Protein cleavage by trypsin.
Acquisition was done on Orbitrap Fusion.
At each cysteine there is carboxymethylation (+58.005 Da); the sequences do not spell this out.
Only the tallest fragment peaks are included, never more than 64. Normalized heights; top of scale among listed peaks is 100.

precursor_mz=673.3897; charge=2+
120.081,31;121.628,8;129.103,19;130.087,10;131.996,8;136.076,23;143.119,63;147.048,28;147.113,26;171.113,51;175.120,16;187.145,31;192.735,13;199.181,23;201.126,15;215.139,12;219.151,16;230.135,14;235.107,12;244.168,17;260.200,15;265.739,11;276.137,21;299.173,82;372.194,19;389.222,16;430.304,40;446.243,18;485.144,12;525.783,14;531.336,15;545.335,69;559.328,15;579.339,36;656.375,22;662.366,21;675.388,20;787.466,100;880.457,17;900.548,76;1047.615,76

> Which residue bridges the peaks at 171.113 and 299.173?
Observed difference: 128.060. Matching residue: glutamine (Q). Residue mass: 128.059.

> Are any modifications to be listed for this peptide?
Yes, the following: deamidation on N8.

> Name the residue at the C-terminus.
It is lysine (K).

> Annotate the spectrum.
120.08 → imm F
129.10 → y1-H2O
130.09 → y1-NH3
143.12 → a2
147.11 → y1
171.11 → b2
260.20 → y2
276.14 → int. QF
299.17 → b3
389.22 → int. IQF
430.30 → y4
446.24 → b4
531.34 → a5
545.34 → y5
559.33 → b5
579.34 → y10-H2O 2+
656.38 → y6-H2O
787.47 → y7
900.55 → y8
1047.62 → y9

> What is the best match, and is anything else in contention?
GIQFLIEN[Deamidated]GLLK, 99%

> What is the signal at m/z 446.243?
m/z 446.243 is due to b4, that is, the first 4 residues (GIQF), charge 1+.

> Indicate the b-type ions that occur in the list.
b2, b3, b4 and b5.